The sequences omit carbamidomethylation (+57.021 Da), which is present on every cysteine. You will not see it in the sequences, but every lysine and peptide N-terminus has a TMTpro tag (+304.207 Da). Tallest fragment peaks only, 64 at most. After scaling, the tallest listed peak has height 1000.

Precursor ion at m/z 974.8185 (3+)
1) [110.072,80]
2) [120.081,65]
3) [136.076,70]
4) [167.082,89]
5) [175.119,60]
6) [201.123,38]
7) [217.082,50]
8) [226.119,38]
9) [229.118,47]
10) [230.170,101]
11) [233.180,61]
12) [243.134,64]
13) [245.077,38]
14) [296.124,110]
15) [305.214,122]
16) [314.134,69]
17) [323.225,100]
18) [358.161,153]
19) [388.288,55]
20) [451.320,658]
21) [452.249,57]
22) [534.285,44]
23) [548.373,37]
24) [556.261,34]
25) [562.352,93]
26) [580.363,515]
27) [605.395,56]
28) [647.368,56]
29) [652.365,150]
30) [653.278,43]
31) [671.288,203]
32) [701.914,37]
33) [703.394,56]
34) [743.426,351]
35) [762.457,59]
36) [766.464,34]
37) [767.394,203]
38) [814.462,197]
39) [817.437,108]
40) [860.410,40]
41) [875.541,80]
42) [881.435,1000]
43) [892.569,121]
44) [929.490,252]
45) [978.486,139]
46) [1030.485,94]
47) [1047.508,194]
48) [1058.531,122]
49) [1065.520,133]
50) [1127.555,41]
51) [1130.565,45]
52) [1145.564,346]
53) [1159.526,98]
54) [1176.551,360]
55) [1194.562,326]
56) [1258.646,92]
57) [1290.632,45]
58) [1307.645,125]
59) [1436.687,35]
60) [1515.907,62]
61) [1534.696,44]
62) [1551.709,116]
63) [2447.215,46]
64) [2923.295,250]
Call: M[Oxidation]TVDNPSELEDLLSEDAYEK
Estimated probability: 99%
Modified residues: oxidation on M1; Theoretical neutral mass: 2921.4349 Da; Backbone bonds with an ion: 18 of 19; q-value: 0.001; Protein: Glycine cleavage system H protein (GCSH, A0A9F3W376); Residues: 119-138; Neutral mass: 2921.434 Da; Residues the ladder does not order: T2-V3
Peak identities:
b5+	881.435
y1+	451.320
y2+	580.363
b8-H2O+	1176.551
y3+	743.426
y7+	1145.564
b8+	1194.562
y5+	929.490
internal PSELED	671.288
b4+	767.394
y4+	814.462
b7-H2O+	1047.508
internal LED	358.161
b3+	652.365
b6+	978.486
b7+	1065.520
b9+	1307.645
tag ion	305.214
y6+	1058.531
b11+	1551.709
internal PSE-H2O	296.124
b5-CH4SO+	817.437
y2-H2O+	562.352
y8+	1258.646
Imm-Y	136.076
internal PSE	314.134
internal EL	243.134
b1+	452.249
b4-CH4SO+	703.394
internal SE	217.082
internal DL	229.118
b8-CH4SO+	1130.565
b11-NH3+	1534.696
y7-H2O+	1127.555
internal ED	245.077
internal TV	201.123
b10+	1436.687
internal PSELE	556.261

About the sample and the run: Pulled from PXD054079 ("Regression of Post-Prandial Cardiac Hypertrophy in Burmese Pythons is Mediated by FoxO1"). The analysed material came from Python bivittatus. The sample: material: heart ventricle tissue; mixed: pooled feeding timepoints (TMT multiplex). The digest was prepared with trypsin. Measured on Q Exactive HF-X. Charge deconvolution was applied to those fragments whose charge was readable.